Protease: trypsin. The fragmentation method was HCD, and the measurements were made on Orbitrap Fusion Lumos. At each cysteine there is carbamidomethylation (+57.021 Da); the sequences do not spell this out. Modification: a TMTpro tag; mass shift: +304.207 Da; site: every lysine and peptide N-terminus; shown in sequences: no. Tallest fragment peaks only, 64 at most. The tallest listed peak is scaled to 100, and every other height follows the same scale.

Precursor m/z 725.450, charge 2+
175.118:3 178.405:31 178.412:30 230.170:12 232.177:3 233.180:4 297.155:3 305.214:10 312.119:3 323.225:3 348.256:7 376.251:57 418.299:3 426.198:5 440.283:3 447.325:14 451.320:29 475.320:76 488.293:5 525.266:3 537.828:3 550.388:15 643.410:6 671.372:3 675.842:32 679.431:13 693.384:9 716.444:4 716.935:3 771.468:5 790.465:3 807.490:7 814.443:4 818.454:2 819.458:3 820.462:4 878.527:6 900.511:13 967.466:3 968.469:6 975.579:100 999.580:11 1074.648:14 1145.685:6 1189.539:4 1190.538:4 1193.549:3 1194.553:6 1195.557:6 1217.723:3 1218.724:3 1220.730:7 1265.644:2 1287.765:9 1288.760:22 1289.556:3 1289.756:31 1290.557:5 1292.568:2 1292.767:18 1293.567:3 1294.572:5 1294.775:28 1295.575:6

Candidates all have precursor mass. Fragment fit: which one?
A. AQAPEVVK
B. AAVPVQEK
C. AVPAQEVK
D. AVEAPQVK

C, that is, AVPAQEVK. Count the b and y ions that match: 7 for A, 7 for B, 15 for C and 10 for D.

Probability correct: 99%
Annotation:
ion	m/z
int(PAQ)	297.155
intact tag	305.214
a1	348.256
b1	376.251
int(PAQE)	426.198
a2	447.325
y1	451.320
b2	475.320
y6++	488.293
int(PAQEV)	525.266
y7++	537.828
y2	550.388
b4	643.410
y3	679.431
p-H2O++	716.444
p-NH3++	716.935
b5	771.468
y4-NH3	790.465
y4	807.490
y5	878.527
b6	900.511
y6	975.579
b7	999.580
y7	1074.648